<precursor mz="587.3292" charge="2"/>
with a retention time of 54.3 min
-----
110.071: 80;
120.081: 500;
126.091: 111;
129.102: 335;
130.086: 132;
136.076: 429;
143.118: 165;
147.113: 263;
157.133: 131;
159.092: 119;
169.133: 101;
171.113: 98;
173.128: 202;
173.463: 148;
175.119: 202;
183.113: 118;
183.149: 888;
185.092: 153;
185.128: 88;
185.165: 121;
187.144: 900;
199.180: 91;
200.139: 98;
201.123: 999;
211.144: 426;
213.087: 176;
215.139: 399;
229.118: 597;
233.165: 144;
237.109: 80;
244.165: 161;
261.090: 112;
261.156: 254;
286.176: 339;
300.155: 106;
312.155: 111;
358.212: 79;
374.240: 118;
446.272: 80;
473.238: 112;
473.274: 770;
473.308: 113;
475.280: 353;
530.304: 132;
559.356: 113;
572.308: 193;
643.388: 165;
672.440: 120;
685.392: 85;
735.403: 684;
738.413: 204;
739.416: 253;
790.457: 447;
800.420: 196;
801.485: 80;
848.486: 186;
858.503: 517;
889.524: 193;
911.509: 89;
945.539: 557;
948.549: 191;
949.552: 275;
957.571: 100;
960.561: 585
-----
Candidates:
  VEPIFDVINK (confidence 0.99)
Modifications: none | Formula: C55H88N12O16 | Calculated monoisotopic mass: 1172.6441 Da | Precursor mass error: -0.2 ppm | Share of listed intensity explained: 38% | Measured neutral mass: 1172.644 Da | Residues the ladder does not order: V1-E2, F5-D6
Fragment matches: 201.12 is a2, 473.27 is y8^2, 735.40 is y6, 229.12 is b2, 945.54 is y8, 120.08 is immonium F, 129.10 is y1-H2O, 147.11 is y1, 261.16 is y2, 800.42 is b7, 572.31 is int PIFDV, 848.49 is y7, 130.09 is y1-NH3, 374.24 is y3, 473.31 is y4, 473.24 is int PIFD, 685.39 is int PIFDVI, 358.21 is int PIF

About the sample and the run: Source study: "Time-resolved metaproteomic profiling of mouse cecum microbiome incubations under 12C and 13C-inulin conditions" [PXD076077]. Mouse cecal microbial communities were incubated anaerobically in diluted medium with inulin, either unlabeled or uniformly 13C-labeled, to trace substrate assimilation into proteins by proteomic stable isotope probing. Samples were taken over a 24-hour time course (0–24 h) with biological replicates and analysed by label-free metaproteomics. The digest was prepared with trypsin. MS instrument: Orbitrap Fusion | fragmentation: HCD.